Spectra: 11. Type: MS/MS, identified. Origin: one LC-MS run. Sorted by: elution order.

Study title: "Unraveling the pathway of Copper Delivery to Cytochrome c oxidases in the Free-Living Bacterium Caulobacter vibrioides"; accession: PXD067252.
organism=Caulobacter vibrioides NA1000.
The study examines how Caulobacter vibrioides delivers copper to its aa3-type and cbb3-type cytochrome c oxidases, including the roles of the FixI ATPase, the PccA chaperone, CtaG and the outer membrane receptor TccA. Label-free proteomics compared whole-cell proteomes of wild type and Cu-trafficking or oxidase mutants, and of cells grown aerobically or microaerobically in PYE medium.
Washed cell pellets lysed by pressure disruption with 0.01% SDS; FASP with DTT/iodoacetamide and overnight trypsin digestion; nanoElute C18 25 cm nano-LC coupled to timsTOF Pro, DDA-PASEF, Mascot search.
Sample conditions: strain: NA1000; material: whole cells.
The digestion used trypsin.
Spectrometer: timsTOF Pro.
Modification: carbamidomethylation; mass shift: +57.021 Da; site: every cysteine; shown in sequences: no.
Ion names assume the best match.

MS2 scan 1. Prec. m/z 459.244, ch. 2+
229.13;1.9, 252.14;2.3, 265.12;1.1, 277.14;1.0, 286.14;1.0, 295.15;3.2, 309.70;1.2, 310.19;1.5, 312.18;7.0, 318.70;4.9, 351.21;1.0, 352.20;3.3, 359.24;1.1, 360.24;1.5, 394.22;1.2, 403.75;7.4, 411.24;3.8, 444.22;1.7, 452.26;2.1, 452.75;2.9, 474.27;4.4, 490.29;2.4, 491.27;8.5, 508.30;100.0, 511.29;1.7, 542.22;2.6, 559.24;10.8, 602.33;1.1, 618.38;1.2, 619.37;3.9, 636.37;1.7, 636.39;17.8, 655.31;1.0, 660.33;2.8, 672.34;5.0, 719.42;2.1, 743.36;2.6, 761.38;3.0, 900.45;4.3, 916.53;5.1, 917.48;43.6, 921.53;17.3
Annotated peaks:
- y2-NH3, 229.13
- y5-H2O²⁺, 286.14
- y5²⁺, 295.15
- y3, 359.24
- b4, 444.22
- y4, 474.27
- b5-NH3, 542.22
- b5, 559.24
- b6-NH3, 655.31
- y6, 660.33
- b6, 672.34
- b7, 743.36
- y7, 761.38
- parent, 917.48
Suggested sequence: RTADDLAR (prob. 0.90)
Intensity explained: 29%; Residues whose order the peaks leave open: none

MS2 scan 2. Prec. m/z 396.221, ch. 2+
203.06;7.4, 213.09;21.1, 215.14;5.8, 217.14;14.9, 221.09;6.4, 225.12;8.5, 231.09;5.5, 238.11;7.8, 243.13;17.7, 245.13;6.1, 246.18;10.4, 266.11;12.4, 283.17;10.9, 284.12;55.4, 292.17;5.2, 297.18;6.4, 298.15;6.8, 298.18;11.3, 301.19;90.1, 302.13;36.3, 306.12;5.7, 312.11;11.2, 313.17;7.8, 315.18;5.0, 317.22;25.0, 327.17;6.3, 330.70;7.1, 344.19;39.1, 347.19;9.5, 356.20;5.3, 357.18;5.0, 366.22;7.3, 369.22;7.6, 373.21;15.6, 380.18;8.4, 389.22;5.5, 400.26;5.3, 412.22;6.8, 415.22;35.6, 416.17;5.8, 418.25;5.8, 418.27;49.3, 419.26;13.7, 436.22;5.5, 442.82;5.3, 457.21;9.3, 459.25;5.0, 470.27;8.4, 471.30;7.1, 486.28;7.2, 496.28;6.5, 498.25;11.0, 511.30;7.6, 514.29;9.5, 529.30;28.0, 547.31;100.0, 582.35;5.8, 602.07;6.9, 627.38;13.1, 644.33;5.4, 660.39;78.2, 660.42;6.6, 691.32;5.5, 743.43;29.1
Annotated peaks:
- a2, 217.14
- b2, 245.13
- y2, 246.18
- internal ETA-H2O, 284.12
- internal ETA, 302.13
- y3, 317.22
- y6²⁺, 330.70
- y4-H2O, 400.26
- internal IETA, 415.22
- y4, 418.27
- b4-H2O, 457.21
- y5-H2O, 529.30
- y5, 547.31
- y6, 660.39
Suggested sequence: MIETAVK (prob. 0.98)
Intensity explained: 46%; Residues whose order the peaks leave open: V6-K7

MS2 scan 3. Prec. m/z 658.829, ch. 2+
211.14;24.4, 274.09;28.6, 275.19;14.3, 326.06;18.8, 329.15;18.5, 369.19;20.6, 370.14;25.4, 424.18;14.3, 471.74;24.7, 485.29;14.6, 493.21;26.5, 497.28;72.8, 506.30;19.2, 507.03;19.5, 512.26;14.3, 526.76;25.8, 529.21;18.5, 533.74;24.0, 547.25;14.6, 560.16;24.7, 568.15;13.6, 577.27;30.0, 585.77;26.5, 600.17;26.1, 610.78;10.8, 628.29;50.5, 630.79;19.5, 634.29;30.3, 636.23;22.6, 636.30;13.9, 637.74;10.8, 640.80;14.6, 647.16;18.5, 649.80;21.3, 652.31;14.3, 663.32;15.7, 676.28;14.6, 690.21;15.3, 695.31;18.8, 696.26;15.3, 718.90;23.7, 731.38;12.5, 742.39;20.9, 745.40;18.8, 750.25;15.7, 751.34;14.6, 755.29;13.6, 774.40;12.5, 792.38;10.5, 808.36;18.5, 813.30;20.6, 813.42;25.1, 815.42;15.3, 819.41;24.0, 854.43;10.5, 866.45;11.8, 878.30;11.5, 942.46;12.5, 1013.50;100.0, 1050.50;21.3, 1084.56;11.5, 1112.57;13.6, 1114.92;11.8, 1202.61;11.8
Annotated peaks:
- b4-NH3, 369.19
- b10²⁺, 471.74
- b5, 485.29
- b8, 742.39
- b9, 813.42
- b10, 942.46
- b11, 1013.50
- b12, 1112.57
Suggested sequence: RGATVEAGAEAVEG (prob. 0.90)
Intensity explained: 17%; Residues whose order the peaks leave open: R1-V5, E6-G8, E13-G14

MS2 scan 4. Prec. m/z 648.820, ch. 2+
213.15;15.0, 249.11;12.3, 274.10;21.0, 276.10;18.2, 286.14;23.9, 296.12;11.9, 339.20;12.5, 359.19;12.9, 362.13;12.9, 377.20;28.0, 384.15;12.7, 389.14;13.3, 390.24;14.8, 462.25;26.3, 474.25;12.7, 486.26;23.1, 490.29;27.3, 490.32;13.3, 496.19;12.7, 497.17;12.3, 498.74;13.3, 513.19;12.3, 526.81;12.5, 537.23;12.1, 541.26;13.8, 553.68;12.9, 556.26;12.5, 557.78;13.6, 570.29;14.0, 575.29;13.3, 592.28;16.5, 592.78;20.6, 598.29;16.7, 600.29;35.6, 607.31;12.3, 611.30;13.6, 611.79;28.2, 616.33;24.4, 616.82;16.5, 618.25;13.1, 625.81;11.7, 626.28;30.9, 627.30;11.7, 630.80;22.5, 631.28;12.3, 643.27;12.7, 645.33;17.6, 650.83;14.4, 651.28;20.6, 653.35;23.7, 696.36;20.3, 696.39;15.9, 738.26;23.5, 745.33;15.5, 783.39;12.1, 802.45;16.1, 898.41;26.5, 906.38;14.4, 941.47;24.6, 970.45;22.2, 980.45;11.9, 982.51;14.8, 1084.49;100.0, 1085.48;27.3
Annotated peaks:
- y2, 249.11
- y3-H2O, 359.19
- y3, 377.20
- b4-H2O, 384.15
- y4, 490.29
- b5-H2O, 513.19
- b10²⁺, 575.29
- b6-H2O, 626.28
- y5, 653.35
- y8, 982.51
Suggested sequence: EQGSEIYLKTE (prob. 0.99)
Intensity explained: 16%; Residues whose order the peaks leave open: E1-G3, S4-I6

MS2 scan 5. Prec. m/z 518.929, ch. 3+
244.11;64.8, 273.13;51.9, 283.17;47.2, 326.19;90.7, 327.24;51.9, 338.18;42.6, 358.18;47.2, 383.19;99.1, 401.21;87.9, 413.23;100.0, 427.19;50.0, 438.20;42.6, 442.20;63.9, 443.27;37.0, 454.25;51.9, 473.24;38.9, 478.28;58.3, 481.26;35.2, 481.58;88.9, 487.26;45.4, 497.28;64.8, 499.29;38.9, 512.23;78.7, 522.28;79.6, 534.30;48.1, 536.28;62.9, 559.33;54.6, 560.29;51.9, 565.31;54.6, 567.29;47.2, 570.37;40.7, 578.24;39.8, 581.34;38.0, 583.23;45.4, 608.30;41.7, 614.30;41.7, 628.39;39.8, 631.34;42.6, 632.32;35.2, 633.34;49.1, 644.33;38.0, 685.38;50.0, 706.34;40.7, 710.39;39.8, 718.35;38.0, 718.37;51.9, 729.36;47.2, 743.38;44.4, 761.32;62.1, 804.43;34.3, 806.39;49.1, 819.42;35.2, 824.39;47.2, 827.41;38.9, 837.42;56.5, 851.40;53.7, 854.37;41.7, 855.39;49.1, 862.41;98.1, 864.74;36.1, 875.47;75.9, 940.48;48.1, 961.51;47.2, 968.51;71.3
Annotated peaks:
- y3, 413.23
- y4, 560.29
- y5-NH3, 614.30
- y5, 631.34
- y6, 718.37
- b9-H2O, 819.42
- b9, 837.42
- y8, 862.41
Suggested sequence: NPPGDLVGSSAFHTR (prob. 0.90)
Intensity explained: 14%; Residues whose order the peaks leave open: N1-V7, G8-S9, H13-R15

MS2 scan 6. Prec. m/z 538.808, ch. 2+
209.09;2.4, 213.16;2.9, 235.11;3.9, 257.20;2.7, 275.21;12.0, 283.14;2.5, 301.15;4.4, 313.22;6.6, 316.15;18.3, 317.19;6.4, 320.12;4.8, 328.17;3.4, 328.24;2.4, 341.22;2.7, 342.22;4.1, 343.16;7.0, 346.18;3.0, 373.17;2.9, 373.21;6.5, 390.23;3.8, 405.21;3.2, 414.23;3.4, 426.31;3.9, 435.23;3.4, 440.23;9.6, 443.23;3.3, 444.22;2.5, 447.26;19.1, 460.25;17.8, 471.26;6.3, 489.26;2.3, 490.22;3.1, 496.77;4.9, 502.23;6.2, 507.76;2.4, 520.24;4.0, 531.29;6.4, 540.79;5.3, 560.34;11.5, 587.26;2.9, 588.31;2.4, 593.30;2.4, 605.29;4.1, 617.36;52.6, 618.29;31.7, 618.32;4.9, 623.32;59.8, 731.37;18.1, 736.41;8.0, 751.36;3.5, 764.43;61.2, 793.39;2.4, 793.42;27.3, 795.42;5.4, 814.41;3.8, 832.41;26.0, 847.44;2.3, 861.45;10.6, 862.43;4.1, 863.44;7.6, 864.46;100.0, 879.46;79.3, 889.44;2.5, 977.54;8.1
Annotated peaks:
- b2, 213.16
- a4, 313.22
- b4, 341.22
- y3, 373.21
- internal AGIY, 405.21
- y4-NH3, 443.23
- y4, 460.25
- y5-H2O, 605.29
- b6, 617.36
- y5, 623.32
- y6, 736.41
- y7, 793.42
- y8-NH3, 847.44
- y8, 864.46
- y9, 977.54
Suggested sequence: VIAGIYSPTR (prob. 0.99)
Intensity explained: 41%; Residues whose order the peaks leave open: P8-R10
Probable second peptide in the scan: MLTLGEDAAR, 2+, precursor 538.77. Ions: y3 317.19, b3 346.18, y6 618.29, y7 731.37, y8 832.41

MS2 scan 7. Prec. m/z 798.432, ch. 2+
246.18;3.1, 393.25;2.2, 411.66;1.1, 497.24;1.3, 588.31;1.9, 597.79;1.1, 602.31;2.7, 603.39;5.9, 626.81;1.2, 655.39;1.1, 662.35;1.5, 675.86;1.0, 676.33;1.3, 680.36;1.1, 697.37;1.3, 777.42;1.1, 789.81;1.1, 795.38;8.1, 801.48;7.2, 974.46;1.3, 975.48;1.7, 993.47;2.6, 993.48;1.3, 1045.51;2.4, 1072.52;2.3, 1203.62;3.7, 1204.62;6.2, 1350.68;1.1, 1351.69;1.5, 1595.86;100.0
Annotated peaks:
- y2, 246.18
- y3, 393.25
- b8²⁺, 497.24
- b10²⁺, 602.31
- y5, 603.39
- b5-H2O, 662.35
- b5, 680.36
- b6, 795.38
- y7, 801.48
- b8-H2O, 975.48
- b8, 993.48
- b9-H2O, 1072.52
- b10, 1203.62
- b11, 1350.68
- b11 isotope, 1351.69
- parent, 1595.86
Suggested sequence: VFNYRDPTPLFVK (prob. 0.90)
Intensity explained: 85%; Residues whose order the peaks leave open: V1-R5, P7-T8, P9-L10, V12-K13

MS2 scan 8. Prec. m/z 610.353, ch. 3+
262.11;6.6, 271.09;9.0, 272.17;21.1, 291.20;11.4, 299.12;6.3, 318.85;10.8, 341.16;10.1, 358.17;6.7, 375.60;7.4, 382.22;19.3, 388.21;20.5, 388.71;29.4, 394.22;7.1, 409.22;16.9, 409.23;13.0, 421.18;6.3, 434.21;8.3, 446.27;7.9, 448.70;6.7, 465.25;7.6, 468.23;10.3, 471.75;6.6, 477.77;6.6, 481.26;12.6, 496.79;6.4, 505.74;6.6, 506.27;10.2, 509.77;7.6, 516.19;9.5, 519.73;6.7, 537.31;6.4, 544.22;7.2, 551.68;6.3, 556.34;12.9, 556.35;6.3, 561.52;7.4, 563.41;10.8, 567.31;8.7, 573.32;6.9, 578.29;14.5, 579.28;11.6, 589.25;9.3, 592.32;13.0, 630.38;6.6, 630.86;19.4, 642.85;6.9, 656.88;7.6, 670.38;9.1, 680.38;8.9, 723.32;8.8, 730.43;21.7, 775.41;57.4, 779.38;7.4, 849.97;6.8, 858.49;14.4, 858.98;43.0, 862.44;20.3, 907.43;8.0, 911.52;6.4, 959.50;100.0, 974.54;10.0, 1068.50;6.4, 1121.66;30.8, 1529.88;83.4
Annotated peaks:
- a2, 272.17
- y6, 556.35
- y7, 670.38
- y16-NH3²⁺, 849.97
- y16²⁺, 858.49
- y9, 911.52
- y11, 1121.66
- y15, 1529.88
Suggested sequence: IWATVHPLLQNPAVAAK (prob. 0.90)
Intensity explained: 19%; Residues whose order the peaks leave open: A3-H6, P7-L8, L9-Q10, P12-K17

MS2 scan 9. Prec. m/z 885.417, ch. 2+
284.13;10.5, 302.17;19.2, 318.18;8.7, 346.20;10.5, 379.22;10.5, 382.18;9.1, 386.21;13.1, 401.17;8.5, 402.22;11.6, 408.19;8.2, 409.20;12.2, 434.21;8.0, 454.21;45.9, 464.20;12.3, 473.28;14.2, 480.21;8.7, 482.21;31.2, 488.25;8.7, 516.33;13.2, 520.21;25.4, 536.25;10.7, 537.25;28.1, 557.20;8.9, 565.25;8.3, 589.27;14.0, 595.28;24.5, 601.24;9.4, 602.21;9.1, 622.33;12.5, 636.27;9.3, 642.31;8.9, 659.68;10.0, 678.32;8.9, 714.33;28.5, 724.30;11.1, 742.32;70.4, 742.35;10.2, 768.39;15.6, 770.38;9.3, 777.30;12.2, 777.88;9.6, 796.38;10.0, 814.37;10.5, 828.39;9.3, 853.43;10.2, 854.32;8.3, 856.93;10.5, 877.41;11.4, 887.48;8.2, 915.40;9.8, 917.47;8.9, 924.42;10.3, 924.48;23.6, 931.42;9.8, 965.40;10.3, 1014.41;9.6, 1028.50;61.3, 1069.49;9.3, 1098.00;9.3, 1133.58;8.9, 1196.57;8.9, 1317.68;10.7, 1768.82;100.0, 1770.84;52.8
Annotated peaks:
- internal GFL, 318.18
- a5, 454.21
- b5-H2O, 464.20
- y4, 473.28
- b5, 482.21
- b6, 595.28
- a7, 714.33
- b7-H2O, 724.30
- b7, 742.32
- y14²⁺, 828.39
- y9, 1028.50
Suggested sequence: GGYGFLM(+15.99)PEEEALANR (prob. 0.90)
Intensity explained: 30%; Residues whose order the peaks leave open: Y3-F5, P8-A12, L13-R16

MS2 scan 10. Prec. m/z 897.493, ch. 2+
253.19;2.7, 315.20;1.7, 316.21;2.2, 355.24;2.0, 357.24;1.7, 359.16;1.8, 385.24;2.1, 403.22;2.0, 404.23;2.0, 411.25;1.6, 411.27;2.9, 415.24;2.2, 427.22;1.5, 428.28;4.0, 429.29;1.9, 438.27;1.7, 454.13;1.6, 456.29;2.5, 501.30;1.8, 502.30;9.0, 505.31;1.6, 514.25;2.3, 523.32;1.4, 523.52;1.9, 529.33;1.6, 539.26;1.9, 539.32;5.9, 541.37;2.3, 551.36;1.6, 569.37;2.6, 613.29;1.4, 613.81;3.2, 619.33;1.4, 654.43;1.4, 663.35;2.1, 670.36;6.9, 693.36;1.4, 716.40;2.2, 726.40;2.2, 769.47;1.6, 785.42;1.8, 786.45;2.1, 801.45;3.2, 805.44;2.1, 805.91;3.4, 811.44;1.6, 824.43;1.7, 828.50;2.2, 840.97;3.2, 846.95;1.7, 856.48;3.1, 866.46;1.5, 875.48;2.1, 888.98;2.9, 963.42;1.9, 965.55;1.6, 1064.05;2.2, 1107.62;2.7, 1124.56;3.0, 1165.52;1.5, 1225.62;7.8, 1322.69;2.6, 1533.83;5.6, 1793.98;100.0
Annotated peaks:
- y3, 403.22
- b5-H2O, 438.27
- b5, 456.29
- y4, 502.30
- a6, 541.37
- b6-H2O, 551.36
- b6, 569.37
- y6-H2O, 670.36
- y13²⁺, 726.40
- y7, 801.45
- y15²⁺, 805.44
- b9, 856.48
- parent-NH3²⁺, 888.98
- y10, 1124.56
- y11, 1225.62
- parent, 1793.98
Suggested sequence: LAGTLITDAHLADVLDR (prob. 0.99)
Intensity explained: 59%; Residues whose order the peaks leave open: L1-A2, G3-T4, D8-A9, L11-D13, L15-R17

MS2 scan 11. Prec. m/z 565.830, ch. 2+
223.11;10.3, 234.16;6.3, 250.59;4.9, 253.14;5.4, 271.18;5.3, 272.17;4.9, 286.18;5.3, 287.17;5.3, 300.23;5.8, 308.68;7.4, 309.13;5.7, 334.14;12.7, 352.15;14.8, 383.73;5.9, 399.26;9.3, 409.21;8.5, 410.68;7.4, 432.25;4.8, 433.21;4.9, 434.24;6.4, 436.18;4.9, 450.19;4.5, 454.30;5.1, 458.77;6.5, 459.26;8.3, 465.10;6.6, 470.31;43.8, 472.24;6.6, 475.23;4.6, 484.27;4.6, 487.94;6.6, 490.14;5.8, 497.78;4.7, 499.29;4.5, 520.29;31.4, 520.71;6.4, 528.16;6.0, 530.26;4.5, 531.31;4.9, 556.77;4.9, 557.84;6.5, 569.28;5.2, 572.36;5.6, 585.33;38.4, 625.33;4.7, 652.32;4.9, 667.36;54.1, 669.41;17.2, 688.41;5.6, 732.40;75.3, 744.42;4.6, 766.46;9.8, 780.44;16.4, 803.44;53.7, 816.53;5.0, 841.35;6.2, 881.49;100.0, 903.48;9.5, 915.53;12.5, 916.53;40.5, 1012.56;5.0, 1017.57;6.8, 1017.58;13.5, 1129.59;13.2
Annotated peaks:
- y2, 272.17
- internal TIA, 286.18
- a3, 300.23
- internal AFD, 334.14
- b4, 399.26
- internal AFDV, 433.21
- y8²⁺, 458.77
- y4, 470.31
- y5, 585.33
- y6, 732.40
- y7, 803.44
- y8, 916.53
- y9, 1017.57
Suggested sequence: LTIAFDVVPR (prob. 0.99)
Intensity explained: 37%; Residues whose order the peaks leave open: P9-R10
Probable second peptide in the scan: SYTIFPFTR, 2+, precursor 566.29. Ions: b3 352.15, y4 520.29, y5 667.36, y6 780.44, y7 881.49